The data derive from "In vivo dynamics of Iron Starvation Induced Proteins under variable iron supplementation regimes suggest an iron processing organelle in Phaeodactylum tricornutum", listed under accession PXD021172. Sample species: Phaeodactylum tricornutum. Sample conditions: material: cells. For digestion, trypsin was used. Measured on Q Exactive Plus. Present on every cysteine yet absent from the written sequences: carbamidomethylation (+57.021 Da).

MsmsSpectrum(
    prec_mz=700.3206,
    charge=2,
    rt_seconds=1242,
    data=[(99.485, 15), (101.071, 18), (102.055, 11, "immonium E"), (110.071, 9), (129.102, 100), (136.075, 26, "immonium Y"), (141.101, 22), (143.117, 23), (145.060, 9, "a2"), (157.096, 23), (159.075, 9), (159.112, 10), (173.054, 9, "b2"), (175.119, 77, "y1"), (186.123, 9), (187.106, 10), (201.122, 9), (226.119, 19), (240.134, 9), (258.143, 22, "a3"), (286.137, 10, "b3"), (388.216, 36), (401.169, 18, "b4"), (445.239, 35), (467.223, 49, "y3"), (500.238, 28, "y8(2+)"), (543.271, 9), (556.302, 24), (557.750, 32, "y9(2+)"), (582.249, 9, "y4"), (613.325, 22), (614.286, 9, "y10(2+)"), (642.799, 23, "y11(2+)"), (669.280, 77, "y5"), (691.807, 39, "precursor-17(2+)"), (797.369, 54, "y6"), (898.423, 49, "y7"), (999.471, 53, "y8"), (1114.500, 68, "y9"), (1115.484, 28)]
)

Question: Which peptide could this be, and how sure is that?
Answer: N[Deamidated]GIDTTKSDYER - 0.99

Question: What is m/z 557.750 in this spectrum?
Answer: m/z 557.750 is assigned as y9(2+), that is, the last 9 residues (DTTKSDYER), charge 2+.

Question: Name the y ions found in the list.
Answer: y1, y3, y4, y5, y6, y7, y8, y9, y10 and y11.